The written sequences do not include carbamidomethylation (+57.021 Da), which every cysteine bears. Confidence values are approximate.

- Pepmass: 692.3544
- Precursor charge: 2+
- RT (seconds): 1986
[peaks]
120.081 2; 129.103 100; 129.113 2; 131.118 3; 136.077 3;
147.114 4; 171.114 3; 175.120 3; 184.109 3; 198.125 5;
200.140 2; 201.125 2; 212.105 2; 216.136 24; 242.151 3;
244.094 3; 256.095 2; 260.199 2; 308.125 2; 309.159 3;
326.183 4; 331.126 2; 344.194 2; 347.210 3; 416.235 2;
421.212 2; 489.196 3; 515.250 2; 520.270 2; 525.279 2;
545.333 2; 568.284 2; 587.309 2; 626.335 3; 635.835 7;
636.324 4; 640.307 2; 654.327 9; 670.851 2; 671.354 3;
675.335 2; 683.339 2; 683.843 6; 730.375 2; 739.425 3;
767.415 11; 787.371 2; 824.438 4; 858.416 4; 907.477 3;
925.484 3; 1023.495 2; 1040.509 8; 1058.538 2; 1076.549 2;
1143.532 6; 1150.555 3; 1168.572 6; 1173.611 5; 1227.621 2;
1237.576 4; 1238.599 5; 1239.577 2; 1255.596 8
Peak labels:
120.081,F immonium
129.103,y1-H2O+
136.077,Y immonium
147.114,y1+
171.114,internal LG
198.125,y2-H2O+
200.140,b2+
216.136,y2+
244.094,internal DQ
308.125,internal SGY
326.183,y3-H2O+
344.194,y3+
347.210,b3+
416.235,b4-H2O+
421.212,internal SGYL
626.335,a6+
636.324,b6-H2O+
654.327,b6+
683.339,parent-H2O++
683.843,parent-NH3++
730.375,y7+
739.425,a7+
767.415,b7+
824.438,b8+
907.477,b9-H2O+
925.484,b9+
1023.495,b10-NH3+
1040.509,b10+
1150.555,b11-H2O+
1168.572,b11+
1255.596,y12+
Candidate: KAFSGYLGTDQS(-h2o)K
Posterior probability: 0.90
Chemical formula: C62H94N16O20
Error: +8.1 ppm
Cleavages seen: 10 of 12
Stretches of unproven order: S4-Y6

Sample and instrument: Sample conditions: run type: standard; material: synthetic tryptic peptide pool. Spectra were recorded on Orbitrap Fusion ETD using HCD fragmentation. The sample consists of synthetic peptides.